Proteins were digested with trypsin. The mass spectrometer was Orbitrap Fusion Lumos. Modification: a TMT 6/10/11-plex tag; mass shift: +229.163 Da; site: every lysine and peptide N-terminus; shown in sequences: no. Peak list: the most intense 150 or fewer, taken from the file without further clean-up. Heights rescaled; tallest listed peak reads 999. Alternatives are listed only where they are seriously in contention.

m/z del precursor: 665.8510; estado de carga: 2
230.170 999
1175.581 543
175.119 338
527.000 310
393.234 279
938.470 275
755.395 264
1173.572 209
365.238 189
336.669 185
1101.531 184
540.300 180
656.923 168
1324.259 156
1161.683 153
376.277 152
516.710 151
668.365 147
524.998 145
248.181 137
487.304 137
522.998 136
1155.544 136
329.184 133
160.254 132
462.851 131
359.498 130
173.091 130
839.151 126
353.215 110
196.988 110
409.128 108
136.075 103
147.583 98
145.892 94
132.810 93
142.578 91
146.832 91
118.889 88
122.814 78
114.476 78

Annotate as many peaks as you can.
230.170 is intact tag | 175.119 is y1 | 393.234 is b1 | 938.470 is y8 | 755.395 is b4 | 365.238 is a1 | 540.300 is b2 | 668.365 is b3 | 136.075 is imm Y

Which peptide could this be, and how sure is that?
{"YFQSVTSNR": "95%"}

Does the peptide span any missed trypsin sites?
The peptide contains none.

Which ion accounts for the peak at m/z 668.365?
m/z 668.365 corresponds to b3, i.e. the first 3 residues (YFQ), charge 1+.

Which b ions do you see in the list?
b1, b2, b3 and b4.